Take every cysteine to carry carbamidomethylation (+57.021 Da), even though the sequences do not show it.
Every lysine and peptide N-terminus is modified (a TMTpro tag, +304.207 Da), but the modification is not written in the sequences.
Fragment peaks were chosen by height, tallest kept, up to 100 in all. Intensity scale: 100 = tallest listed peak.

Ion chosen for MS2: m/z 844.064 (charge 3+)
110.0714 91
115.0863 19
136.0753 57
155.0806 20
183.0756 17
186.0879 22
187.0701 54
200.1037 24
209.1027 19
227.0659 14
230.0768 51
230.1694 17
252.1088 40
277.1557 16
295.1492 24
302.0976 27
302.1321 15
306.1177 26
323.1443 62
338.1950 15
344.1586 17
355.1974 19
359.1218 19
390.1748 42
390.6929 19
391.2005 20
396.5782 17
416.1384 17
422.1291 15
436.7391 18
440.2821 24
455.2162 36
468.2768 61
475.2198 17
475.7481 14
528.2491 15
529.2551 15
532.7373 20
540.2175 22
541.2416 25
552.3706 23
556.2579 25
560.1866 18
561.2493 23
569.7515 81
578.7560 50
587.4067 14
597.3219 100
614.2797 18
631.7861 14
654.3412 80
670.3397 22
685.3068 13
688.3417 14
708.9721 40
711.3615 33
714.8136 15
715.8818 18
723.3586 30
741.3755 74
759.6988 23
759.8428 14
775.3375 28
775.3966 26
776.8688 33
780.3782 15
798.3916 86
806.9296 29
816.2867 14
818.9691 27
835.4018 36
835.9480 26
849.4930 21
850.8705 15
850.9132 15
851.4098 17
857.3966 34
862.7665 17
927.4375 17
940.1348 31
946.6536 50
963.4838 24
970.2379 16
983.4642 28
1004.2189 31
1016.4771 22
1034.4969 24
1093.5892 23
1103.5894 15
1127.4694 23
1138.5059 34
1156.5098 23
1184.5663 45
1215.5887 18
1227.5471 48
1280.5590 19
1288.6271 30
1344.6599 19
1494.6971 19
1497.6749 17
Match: no confident match
Precursor neutral mass: 2529.170 Da

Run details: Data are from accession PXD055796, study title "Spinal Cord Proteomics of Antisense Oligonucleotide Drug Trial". Species: Homo sapiens. Sample details: run type: fraction series; material: spinal cord tissue; extract: high-pH reversed-phase peptide fraction; fraction: 49. The protease here was trypsin. Data were collected with HCD fragmentation on Orbitrap Astral.